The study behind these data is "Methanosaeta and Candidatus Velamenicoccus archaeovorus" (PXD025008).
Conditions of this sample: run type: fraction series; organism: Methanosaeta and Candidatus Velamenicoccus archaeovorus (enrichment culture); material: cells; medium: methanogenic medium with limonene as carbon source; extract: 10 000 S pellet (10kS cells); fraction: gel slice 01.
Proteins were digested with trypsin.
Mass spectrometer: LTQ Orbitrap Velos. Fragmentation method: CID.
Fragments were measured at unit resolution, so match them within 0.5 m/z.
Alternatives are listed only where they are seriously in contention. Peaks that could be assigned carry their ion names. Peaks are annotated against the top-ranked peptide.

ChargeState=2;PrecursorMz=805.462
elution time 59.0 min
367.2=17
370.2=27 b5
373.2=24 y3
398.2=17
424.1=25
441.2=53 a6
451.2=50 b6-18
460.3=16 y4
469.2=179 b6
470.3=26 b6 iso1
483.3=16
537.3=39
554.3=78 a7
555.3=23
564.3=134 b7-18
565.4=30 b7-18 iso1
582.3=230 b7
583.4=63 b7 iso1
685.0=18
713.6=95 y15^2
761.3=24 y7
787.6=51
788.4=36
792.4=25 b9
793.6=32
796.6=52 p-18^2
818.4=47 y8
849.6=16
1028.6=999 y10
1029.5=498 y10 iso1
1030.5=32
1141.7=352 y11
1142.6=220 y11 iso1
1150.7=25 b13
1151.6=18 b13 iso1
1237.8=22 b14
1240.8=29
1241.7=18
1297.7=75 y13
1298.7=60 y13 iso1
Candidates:
1. ALGAGVIPLGSLTSPEK - 99%
Calculated mass: 1608.9087 Da | Matched intensity: 90% | Precursor neutral mass: 1608.909 Da | Order not shown by the fragments: A1-L2, G3-A4, P8-L9, S11-T13, P15-K17